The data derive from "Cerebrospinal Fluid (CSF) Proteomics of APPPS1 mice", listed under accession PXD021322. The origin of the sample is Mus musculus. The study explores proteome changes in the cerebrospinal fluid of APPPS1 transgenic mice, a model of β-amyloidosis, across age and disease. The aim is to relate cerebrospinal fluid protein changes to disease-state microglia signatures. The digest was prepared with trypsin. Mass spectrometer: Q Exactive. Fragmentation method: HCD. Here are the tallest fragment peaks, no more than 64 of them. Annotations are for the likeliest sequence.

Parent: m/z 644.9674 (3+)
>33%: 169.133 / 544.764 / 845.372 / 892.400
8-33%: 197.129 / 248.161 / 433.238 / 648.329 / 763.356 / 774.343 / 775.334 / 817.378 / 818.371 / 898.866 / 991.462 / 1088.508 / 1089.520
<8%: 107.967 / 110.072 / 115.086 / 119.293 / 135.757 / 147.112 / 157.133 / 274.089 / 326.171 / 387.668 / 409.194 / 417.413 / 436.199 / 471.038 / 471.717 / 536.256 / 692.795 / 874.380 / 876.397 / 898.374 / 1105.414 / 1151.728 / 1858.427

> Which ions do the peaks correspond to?
845.37 = b9, 544.76 = y10++, 892.40 = y8, 169.13 = internal PV-CO, 817.38 = a9, 774.34 = b8, 197.13 = internal PV, 763.36 = y7, 991.46 = y9, 648.33 = y6, 1089.52 = y10 M+1, 433.24 = y4, 1088.51 = y10, 248.16 = y2, 874.38 = y8-H2O, 471.72 = b10++, 536.26 = y10-NH3++, 326.17 = internal PVE, 387.67 = b8++, 147.11 = y1

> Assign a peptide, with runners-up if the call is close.
ASSREDAGAPVEDSQGQTK
Probability correct: 99%

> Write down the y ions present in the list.
y1, y2, y4, y6, y7, y8, y9 and y10.